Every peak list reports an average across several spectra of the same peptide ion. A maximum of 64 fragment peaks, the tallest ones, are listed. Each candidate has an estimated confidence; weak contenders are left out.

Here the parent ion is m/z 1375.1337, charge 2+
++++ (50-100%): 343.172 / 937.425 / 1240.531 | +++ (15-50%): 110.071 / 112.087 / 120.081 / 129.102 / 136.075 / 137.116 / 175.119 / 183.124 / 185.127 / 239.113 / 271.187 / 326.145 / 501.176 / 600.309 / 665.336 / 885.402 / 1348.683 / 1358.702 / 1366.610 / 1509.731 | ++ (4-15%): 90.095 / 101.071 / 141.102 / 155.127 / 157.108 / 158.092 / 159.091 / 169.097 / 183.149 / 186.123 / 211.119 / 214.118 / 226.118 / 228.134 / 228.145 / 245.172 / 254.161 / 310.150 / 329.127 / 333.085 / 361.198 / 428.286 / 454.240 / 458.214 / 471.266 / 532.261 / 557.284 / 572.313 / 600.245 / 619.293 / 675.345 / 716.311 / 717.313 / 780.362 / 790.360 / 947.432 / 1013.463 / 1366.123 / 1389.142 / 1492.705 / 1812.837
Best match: RADKEGAASFYVVDTSDFGNSGNWR, probability 90%
Mods: none; Calculated monoisotopic mass: 2748.2528 Da; Intensity explained: 54%; Backbone bonds with an ion: 11 of 24; Source protein: Protein YdgH (ydgH, P76177); Stretches of unproven order: R1-A2, G6-D14, T15-D17, G19-N20, G22-N23
Identified fragments:
  937.425 y8
  343.172 b3
  1240.531 y11
  175.119 y1
  1509.731 b14
  120.081 immonium F
  1366.610 precursor-NH3²⁺
  326.145 b3-NH3
  136.075 immonium Y
  112.087 immonium R-NH3
  600.309 b5
  159.091 immonium W
  1812.837 b17
  158.092 y1-NH3
  790.360 y7
  211.119 b2-NH3
  361.198 y2
  228.145 b2
  1492.705 b14-NH3
  1366.123 precursor-H2O²⁺
  532.261 y4
  471.266 b4
  458.214 y3-NH3
  572.313 a5
  454.240 b4-NH3
  619.293 y5
  157.108 y1-H2O
  716.311 y6-NH3

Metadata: The specimen is from Escherichia coli. Method used for fragmentation: HCD.